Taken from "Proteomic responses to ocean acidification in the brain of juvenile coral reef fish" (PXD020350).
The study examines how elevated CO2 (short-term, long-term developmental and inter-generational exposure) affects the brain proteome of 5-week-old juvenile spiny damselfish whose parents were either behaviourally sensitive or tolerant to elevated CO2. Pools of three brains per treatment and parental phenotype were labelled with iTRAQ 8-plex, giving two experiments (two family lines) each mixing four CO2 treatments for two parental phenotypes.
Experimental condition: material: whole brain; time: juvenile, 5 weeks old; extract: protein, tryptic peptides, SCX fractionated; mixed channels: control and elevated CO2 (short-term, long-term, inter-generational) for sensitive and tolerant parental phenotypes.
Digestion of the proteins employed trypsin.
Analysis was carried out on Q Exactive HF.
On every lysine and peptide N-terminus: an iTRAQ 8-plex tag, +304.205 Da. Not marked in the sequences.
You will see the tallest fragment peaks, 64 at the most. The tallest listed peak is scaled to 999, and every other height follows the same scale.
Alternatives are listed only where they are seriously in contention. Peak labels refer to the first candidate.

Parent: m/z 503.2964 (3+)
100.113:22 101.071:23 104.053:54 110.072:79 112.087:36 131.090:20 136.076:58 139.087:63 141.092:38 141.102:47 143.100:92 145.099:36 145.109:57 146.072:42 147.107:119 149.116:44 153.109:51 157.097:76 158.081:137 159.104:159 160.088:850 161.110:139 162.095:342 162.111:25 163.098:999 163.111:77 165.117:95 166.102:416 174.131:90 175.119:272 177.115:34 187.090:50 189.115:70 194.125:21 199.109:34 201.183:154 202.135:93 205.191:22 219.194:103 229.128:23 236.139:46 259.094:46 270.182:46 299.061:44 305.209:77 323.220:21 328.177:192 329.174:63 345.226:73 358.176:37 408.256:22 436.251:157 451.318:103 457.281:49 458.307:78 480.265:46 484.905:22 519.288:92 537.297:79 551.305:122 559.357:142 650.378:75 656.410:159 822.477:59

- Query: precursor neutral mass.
  With 1.00728 as the proton mass, (m/z − 1.00728) × 3 = 1506.867 Da.

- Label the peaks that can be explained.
  175.12 [y1+], 345.23 [y3+], 458.31 [y4+], 559.36 [y5+], 656.41 [y6+], 436.25 [b1+], 537.30 [b2+], 650.38 [b3+], 229.13 [y2-NH3+], 519.29 [b2-H2O+], 408.26 [a1+], 104.05 [imm. M], 112.09 [imm. R-NH3], 305.21 [intact tag]

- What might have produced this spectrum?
  1. MTLTTPTIVAR, confident

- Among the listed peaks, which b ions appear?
  b1, b2 and b3.

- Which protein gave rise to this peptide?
  Nectin cell adhesion molecule 1b (A0A3Q1FJ38), residues 148 to 158.